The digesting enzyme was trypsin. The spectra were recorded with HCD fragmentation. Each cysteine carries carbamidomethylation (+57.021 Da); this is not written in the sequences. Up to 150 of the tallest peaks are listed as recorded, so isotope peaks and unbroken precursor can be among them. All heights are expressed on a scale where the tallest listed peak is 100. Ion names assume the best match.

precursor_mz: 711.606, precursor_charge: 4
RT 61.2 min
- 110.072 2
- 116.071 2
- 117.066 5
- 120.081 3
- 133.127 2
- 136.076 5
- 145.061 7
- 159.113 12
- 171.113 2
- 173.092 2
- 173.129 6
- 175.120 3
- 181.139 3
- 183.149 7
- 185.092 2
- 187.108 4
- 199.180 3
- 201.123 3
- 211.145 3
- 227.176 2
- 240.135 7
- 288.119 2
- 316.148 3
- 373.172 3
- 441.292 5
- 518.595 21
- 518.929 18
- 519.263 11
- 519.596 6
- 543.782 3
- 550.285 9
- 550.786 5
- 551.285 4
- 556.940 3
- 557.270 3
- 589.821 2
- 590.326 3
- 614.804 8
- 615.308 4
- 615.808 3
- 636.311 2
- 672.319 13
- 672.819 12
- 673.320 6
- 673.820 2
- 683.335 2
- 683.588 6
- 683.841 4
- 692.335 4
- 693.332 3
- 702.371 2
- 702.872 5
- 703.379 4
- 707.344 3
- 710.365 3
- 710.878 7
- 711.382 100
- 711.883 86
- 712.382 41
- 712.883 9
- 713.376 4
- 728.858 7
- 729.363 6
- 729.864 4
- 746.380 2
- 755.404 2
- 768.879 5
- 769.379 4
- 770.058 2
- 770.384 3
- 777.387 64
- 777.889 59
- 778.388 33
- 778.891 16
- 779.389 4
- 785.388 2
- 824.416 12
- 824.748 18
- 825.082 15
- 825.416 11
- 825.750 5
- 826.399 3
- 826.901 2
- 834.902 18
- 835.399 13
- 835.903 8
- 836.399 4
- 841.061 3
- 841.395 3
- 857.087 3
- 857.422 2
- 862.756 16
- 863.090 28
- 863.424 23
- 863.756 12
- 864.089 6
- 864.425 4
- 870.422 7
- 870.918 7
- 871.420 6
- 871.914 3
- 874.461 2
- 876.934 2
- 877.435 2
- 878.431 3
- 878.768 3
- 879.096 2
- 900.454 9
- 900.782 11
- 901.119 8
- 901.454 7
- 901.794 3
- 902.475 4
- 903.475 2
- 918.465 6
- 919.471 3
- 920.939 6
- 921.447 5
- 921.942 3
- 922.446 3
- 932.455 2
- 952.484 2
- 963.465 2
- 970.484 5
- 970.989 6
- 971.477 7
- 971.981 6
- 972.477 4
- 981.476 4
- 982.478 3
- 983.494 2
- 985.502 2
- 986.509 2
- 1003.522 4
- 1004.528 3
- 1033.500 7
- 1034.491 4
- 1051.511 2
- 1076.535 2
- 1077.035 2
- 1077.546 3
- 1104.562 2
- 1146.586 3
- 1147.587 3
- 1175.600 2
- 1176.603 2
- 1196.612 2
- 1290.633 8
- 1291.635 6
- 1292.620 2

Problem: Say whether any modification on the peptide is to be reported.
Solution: No, none.

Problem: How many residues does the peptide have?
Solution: The peptide is 24 residues long.

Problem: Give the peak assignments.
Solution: y_1 at 175.120, y_8++ at 550.285, y_9++ at 614.804, y_10++ at 672.319, y_11++ at 728.858, y_12++ at 777.387, y_12+++ at 518.595, y_13++ at 834.902, y_13+++ at 556.940, y_14++ at 870.422, y_15++ at 920.939, y_16++ at 971.477, y_18++ at 1076.535, y_19+++ at 770.058, y_20+++ at 824.416, y_21+++ at 862.756, y_22+++ at 900.454, b_2 at 145.061, b_4 at 373.172, b_6 at 692.335, b_8 at 902.475, b_9 at 1003.522, b_10 at 1104.562, b_11 at 1175.600, b_12 at 1290.633, y_12-NH3++ at 768.879, b_3-H2O at 240.135, b_9-H2O at 985.502, b_10-H2O++ at 543.782, b_17-H2O++ at 932.455, a_2 at 117.066, precursor-NH3++++ at 707.344, internal TA at 173.092, internal SL-CO at 173.129, internal PL-CO at 183.149, internal SL at 201.123, internal PL at 211.145, internal TAD at 288.119, internal SLD at 316.148, immonium H at 110.072, immonium Y at 136.076, y_12+++ M+1 at 518.929, y_12+++ M+2 at 519.263, y_12+++ M+3 at 519.596, y_8++ M+1 at 550.786, y_8++ M+2 at 551.285, y_13+++ M+1 at 557.270, y_9++ M+1 at 615.308, y_9++ M+2 at 615.808, y_10++ M+1 at 672.819, y_10++ M+2 at 673.320, y_10++ M+3 at 673.820, b_6 M+1 at 693.332, y_11++ M+1 at 729.363, y_11++ M+2 at 729.864, y_12-NH3++ M+1 at 769.379, y_12++ M+1 at 777.889, y_12++ M+2 at 778.388, y_12++ M+3 at 778.891, y_20+++ M+1 at 824.748, y_20+++ M+2 at 825.082, y_20+++ M+3 at 825.416, y_13++ M+1 at 835.399, y_13++ M+2 at 835.903, y_13++ M+3 at 836.399, y_21+++ M+1 at 863.090, y_21+++ M+2 at 863.424, y_21+++ M+3 at 863.756, y_14++ M+1 at 870.918, y_14++ M+2 at 871.420, y_14++ M+3 at 871.914, y_22+++ M+1 at 900.782, y_22+++ M+2 at 901.119, y_22+++ M+3 at 901.454, b_8 M+1 at 903.475, y_15++ M+1 at 921.447, y_15++ M+2 at 921.942, y_15++ M+3 at 922.446, y_16++ M+1 at 971.981, y_16++ M+2 at 972.477, b_9-H2O M+1 at 986.509, b_9 M+1 at 1004.528, y_18++ M+1 at 1077.035, y_18++ M+2 at 1077.546, b_11 M+1 at 1176.603, b_12 M+1 at 1291.635

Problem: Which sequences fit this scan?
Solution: GSLDYRPLTTADPIDEHRICVCVR
Confidence: very strong

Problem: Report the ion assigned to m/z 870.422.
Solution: What appears at m/z 870.422 is y_14++, namely the last 14 residues (ADPIDEHRICVCVR), charge 2+.